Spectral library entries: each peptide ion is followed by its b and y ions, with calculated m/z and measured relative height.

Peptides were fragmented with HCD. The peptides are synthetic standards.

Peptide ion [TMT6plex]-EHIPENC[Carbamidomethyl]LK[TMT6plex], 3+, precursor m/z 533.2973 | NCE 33
248.639 50 b2^2
305.182 80 b3^2
325.199 40 y3^2
353.708 40 b4^2
359.213 90 b1
376.276 480 y1
382.220 30 y4^2
418.229 110 b5^2
475.251 90 b6^2
489.360 360 y2
495.268 789 y6^2
496.272 999 b2
551.810 30 y7^2
555.266 90 b7^2
609.356 829 b3
649.390 180 y3
763.433 210 y4
835.451 30 b5
892.476 70 y5
949.494 20 b6
989.529 60 y6

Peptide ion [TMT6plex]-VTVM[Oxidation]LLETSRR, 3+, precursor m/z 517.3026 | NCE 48
166.114 30 y2^2
175.119 999 y1
209.630 100 y3^2
260.154 200 y4^2
324.675 40 y5^2
329.239 539 b1
331.220 60 y2
381.217 80 y6^2
418.252 70 y3
430.286 989 b2
437.759 50 y7^2
519.300 90 y4
529.355 919 b3
648.342 80 y5
676.390 130 b4
761.426 40 y6
789.474 10 b5
874.510 10 y7

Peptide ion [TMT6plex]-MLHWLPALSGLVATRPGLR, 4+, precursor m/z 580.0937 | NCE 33
175.119 30 y1
306.180 100 b3^2
361.211 10 b1
399.220 300 b4^2
442.277 40 y4
455.762 120 b5^2
469.953 110 y14^3
474.295 60 b2
520.322 30 y10^2
563.838 60 y11^2
611.354 340 b3
620.380 120 y12^2
655.899 100 y13^2
704.425 999 y14^2
760.967 90 y15^2
797.433 40 b4
854.007 10 y16^2
910.517 50 b5

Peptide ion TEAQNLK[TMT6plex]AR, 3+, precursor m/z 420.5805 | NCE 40
175.119 759 y1
231.098 470 b2
246.156 170 y2
302.211 100 y3^2
358.753 140 y4^2
415.774 280 y5^2
479.803 270 y6^2
515.322 999 y7^2
579.843 190 y8^2
603.414 40 y3
716.498 50 y4
830.541 120 y5

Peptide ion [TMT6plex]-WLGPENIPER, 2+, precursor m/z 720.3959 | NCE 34
175.119 629 y1
304.162 20 y2
401.214 370 y3
416.250 999 b1
514.298 90 y4
529.334 569 b2
586.355 340 b3
628.341 300 y5
757.384 20 y6
812.450 200 b5
854.437 190 y7
911.458 619 y8
926.493 390 b6
1024.542 529 y9
1039.577 310 b7
1265.673 130 b9

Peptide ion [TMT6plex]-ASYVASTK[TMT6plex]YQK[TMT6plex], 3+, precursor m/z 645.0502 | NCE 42
301.207 719 b1
376.276 799 y1
388.239 779 b2
504.334 480 y2
512.831 140 y4^2
551.303 999 b3
563.355 100 y5^2
606.871 230 y6^2
633.877 230 b8^2
642.390 320 y7^2
650.371 779 b4
667.398 639 y3
691.924 250 y8^2
715.408 200 b9^2
721.408 440 b5
773.456 150 y9^2
779.438 200 b10^2
808.440 230 b6
816.972 260 y10^2
909.488 110 b7
1024.656 80 y4
1212.735 90 y6
1283.772 170 y7

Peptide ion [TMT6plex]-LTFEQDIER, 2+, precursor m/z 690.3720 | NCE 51
175.119 999 y1
304.162 120 y2
343.254 490 b1
395.190 10 y6^2
417.246 300 y3
444.302 519 b2
532.273 30 y4
591.370 220 b3
660.331 30 y5
720.413 140 b4
848.472 20 b5
936.442 10 y7
963.498 30 b6

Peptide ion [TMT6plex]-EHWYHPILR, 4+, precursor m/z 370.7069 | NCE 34
175.119 785 y1
248.639 166 b2^2
249.674 714 y4^2
288.203 951 y2
318.203 119 y5^2
341.679 238 b3^2
359.213 642 b1
401.287 999 y3
423.211 48 b4^2
491.740 48 b5^2
496.272 880 b2
498.340 785 y4
635.399 95 y5
682.351 309 b3
798.462 24 y6
845.414 190 b4

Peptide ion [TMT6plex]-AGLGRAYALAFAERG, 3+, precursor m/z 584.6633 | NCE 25
120.081 123 Imm-F
232.140 877 y2
301.207 210 b1
342.721 999 b5^2
361.183 88 y3
378.240 210 b6^2
432.220 175 y4
459.772 140 b7^2
471.313 105 b3
495.290 228 b8^2
551.832 298 b9^2
587.351 684 b10^2
650.326 456 y6
660.885 544 b11^2
696.404 596 b12^2
760.925 929 b13^2
763.410 140 y7
834.447 158 y8
1068.547 263 y10

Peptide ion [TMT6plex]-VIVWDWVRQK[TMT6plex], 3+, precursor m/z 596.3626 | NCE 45
329.239 999 b1
330.721 40 y3^2
376.276 500 y1
380.256 40 y4^2
442.323 829 b2
473.295 579 y5^2
504.334 410 y2
541.391 579 b3
623.848 50 y7^2
642.377 20 b8^2
660.435 40 y3
673.383 40 y8^2
727.470 90 b4
729.925 60 y9^2
759.504 40 y4
842.497 769 b5
945.583 160 y5
1028.577 80 b6
1060.610 110 y6
1246.689 140 y7
1345.758 70 y8

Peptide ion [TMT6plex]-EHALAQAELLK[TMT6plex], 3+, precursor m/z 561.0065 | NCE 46
248.639 659 b2^2
284.158 529 b3^2
340.700 260 b4^2
359.213 410 b1
376.219 150 b5^2
376.276 599 y1
440.248 70 b6^2
475.766 20 b7^2
489.360 450 y2
496.272 999 b2
567.309 959 b3
602.444 190 y3
680.393 290 b4
731.486 80 y4
751.430 210 b5
802.524 70 y5
879.489 30 b6

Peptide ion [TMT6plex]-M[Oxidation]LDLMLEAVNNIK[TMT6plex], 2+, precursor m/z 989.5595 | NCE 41
376.276 999 y1
377.206 190 b1
489.360 340 y2
490.290 30 b2
603.403 260 y3
605.317 200 b3
717.446 400 y4
816.514 150 y5
849.441 140 b5
887.551 180 y6
962.525 40 b6
1016.594 120 y7
1091.568 40 b7
1129.678 90 y8
1162.605 20 b8
1260.718 50 y9
1373.802 50 y10
1488.829 20 y11

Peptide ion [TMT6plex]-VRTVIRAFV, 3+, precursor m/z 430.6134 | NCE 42
118.086 291 y1
243.174 381 b2^2
265.155 145 y2
293.697 218 b3^2
329.239 999 b1
343.232 472 b4^2
399.774 345 b5^2
481.301 109 y8^2
492.293 182 y4
605.377 763 y5
685.456 109 b4
704.445 272 y6
798.540 127 b5
805.493 236 y7